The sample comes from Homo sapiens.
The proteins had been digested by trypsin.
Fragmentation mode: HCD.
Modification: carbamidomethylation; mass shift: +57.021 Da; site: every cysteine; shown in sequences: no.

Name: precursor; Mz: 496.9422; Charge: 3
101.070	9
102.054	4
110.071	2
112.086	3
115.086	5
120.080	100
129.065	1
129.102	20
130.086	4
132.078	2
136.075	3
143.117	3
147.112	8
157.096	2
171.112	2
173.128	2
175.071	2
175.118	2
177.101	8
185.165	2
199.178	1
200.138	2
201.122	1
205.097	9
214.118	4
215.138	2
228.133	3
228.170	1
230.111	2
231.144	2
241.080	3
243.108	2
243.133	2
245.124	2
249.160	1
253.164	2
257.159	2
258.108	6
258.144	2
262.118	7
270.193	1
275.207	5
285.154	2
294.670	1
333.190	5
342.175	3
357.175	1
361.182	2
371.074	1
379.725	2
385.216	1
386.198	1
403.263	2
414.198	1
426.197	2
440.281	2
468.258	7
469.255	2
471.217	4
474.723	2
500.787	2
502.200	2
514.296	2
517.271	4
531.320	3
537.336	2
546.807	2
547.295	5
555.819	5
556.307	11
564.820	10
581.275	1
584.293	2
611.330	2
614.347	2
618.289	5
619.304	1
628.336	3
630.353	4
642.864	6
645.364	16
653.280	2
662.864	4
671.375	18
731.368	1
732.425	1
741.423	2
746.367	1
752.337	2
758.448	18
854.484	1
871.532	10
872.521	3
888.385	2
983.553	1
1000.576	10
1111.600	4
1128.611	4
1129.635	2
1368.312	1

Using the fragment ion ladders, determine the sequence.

The neutral mass calculated from the precursor m/z 496.9422 and charge 3+ is 1487.805 Da.

Reading from the C-terminal end, the y series starts at water plus a proton (19.018):
y1 147.112: +128.094 = K
y2 275.207: +128.095 = K
y3 403.263: +128.056 = Q
y4 531.320: +128.057 = Q
y5 645.364: +114.044 = N
y6 758.448: +113.084 = L/I
y7 871.532: +113.084 = L/I
y8 1000.576: +129.044 = E
What remains between the final y ion and the whole peptide (MH+)? 488.24 = a gap, left open

Start at 1.007 (a proton) and follow the b series from the N-terminus:
b2 205.097: +204.090 = a gap that may be F + G (this step gives no order)
b3 262.118: +57.021 = G
b4 361.182: +99.064 = V
b6 618.289: +257.107 = a gap that may be A + W, or E + Q (this step gives no order)
b7 731.368: +113.079 = L/I

Between the cleavages of b 361.182 and y 1000.576, by the precursor mass: 128.06 = Q

Combined: [gap 204.090]GVQELLNQQKK. These steps give only the mass of each gap. Read L as L or I.

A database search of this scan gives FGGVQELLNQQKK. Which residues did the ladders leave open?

204.090 Da is FG, whose residues add up to 204.090.
The peptide's calculated mass is 1487.810 Da.

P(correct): 0.99
Matched peaks: 147.112 y1 +K, 275.207 y2 +K, 403.263 y3 +Q, 531.320 y4 +Q, 645.364 y5 +N, 758.448 y6 +L, 379.725 y6^2, 871.532 y7 +L, 1000.576 y8 +E, 500.787 y8^2, 564.820 y9^2 +Q, 614.347 y10^2 +V, 642.864 y11^2 +G, 671.375 y12^2 +G, 205.097 b2 +FG, 262.118 b3 +G, 361.182 b4 +V, 618.289 b6 +QE, 731.368 b7 +L, 129.102 y1-H2O, 130.086 y1-NH3, 514.296 y4-NH3, 628.336 y5-NH3, 741.423 y6-NH3, 983.553 y8-NH3, 1111.600 y9-NH3, 555.819 y9-H2O^2, 556.307 y9-NH3^2, 177.101 a2, 333.190 a4, 157.096 GV internal, 200.138 VQ-CO internal, 214.118 GGV internal, 215.138 EL-CO internal, 228.133 VQ internal, 230.111 QE-CO internal, 243.108 NQ internal, 243.133 EL internal, 257.159 QK internal, 258.108 QE internal, 285.154 GVQ internal, 342.175 GGVQ internal, 357.175 VQE internal, 385.216 QQK internal, 414.198 GVQE internal, 101.070 Q immonium, 102.054 E immonium, 120.080 F immonium